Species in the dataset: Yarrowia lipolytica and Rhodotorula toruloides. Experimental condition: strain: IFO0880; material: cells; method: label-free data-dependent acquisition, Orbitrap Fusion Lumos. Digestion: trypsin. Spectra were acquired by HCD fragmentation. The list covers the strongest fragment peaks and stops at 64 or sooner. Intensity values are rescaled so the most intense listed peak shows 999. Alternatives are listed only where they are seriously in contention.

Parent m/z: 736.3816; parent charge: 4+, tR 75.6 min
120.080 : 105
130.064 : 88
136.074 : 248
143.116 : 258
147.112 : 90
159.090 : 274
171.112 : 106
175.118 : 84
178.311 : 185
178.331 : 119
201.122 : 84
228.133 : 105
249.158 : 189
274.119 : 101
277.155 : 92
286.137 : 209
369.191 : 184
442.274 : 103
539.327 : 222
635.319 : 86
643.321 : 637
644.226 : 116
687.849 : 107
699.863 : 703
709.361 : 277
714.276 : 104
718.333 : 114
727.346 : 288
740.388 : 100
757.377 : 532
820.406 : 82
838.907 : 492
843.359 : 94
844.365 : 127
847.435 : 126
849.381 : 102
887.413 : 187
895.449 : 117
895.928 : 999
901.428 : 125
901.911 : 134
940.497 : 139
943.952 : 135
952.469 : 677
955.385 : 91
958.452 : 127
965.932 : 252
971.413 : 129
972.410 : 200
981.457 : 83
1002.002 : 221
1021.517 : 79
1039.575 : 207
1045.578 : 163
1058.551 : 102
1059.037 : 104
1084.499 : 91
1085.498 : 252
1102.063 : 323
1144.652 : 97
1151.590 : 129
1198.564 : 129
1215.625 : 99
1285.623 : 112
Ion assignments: 136.074: immonium Y, 143.116: a2, 171.112: b2, 175.118: y1, 201.122: int. SL, 228.133: int. VQ, 249.158: int. YI-28, 277.155: int. YI, 286.137: b3, 635.319: y15(3+), 643.321: y10(2+), 699.863: y11(2+), 740.388: b7, 757.377: y12(2+), 838.907: y13(2+), 887.413: y14-17(2+), 895.928: y14(2+), 940.497: b9, 943.952: y15-17(2+), 952.469: y15(2+), 1002.002: y16(2+), 1039.575: b10, 1058.551: y17(2+), 1102.063: y18(2+), 1151.590: y19(2+), 1215.625: y20(2+), 1285.623: y10
Ranking:
- GIDVQQVSLVINYDLPSNRENYIHR - very strong, 99%
Mods: none | Elemental formula: C129H204N38O41 | Calculated mass: 2941.5046 Da | Precursor error: -2.5 ppm | Explained intensity: 58% | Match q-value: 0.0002 | Observed mass: 2941.497 Da